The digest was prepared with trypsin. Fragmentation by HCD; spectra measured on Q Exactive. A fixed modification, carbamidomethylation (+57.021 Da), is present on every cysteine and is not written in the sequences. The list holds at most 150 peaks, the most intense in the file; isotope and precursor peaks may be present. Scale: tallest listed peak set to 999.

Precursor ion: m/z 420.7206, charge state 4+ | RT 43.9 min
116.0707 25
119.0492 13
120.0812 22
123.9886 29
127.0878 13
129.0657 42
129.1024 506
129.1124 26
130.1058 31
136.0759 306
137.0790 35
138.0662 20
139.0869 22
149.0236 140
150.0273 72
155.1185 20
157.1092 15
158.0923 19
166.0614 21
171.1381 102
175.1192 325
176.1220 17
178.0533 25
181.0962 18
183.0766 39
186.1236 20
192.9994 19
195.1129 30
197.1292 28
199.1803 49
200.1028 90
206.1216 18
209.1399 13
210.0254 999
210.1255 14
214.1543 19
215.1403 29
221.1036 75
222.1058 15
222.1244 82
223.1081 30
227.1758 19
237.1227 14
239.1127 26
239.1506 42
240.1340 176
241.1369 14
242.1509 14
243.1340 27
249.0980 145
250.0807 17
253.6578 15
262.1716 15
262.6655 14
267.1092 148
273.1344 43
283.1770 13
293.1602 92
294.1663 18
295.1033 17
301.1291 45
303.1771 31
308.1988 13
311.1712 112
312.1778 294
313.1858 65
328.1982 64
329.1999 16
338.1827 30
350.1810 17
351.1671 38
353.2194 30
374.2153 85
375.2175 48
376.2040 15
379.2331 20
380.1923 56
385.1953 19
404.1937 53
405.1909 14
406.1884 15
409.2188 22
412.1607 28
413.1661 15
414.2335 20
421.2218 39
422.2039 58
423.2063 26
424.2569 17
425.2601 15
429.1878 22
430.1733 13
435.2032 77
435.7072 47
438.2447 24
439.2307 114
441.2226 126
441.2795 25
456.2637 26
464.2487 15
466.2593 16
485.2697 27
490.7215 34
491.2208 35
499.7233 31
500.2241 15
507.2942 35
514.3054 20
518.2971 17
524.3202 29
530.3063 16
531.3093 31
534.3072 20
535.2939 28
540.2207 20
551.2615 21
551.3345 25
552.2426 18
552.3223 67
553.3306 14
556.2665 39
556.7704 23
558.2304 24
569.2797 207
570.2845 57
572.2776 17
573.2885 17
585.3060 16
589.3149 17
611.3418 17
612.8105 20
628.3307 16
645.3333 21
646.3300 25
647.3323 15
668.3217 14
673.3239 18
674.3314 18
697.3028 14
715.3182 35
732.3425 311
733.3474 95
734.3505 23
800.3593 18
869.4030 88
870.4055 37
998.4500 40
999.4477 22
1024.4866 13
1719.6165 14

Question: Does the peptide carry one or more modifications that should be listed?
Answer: No, none to report.

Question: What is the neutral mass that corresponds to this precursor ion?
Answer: It comes to 1678.853 Da, via (m/z − 1.00728) × 4.

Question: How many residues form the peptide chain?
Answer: It has 13 residues.

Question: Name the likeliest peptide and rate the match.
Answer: QKAQLLEHYQEHR (firm)

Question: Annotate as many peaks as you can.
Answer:
120.0812: b2-H2O^2
129.1124: immonium R
136.0759: immonium Y
137.0790: immonium Y iso1
157.1092: y1-H2O
158.0923: y1-NH3
175.1192: y1
176.1220: y1 iso1
239.1506: b2-H2O
240.1340: b2-NH3
241.1369: b2-NH3 iso1
294.1663: y2-H2O
311.1712: b3-NH3
312.1778: y2
313.1858: AQL internal
328.1982: b3
329.1999: b3 iso1
380.1923: LEH internal
412.1607: EHY-H2O internal
413.1661: EHY-H2O internal iso1
429.1878: HYQ internal
430.1733: EHY internal
435.2032: y6^2
435.7072: y6^2 iso1
438.2447: b4-H2O
439.2307: b4-NH3
441.2226: y3
441.2795: KAQL internal
466.2593: b8-NH3^2
490.7215: y7-H2O^2
491.2208: y7-H2O^2 iso1
499.7233: y7^2
500.2241: y7^2 iso1
551.3345: b5-H2O
556.2665: y8^2
556.7704: y8^2 iso1
558.2304: EHYQ internal
569.2797: y4
570.2845: y4 iso1
612.8105: y9^2
668.3217: y10-NH3^2
715.3182: y5-NH3
732.3425: y5
733.3474: y5 iso1
734.3505: y5 iso2
869.4030: y6
870.4055: y6 iso1
998.4500: y7
999.4477: y7 iso1
Looks chimeric with: VGKEVVDGVAQR, 3+, precursor 419.57. Ions: y2 303.1771, y3 374.2153, b4 414.2335, y5 530.3063, y6 645.3333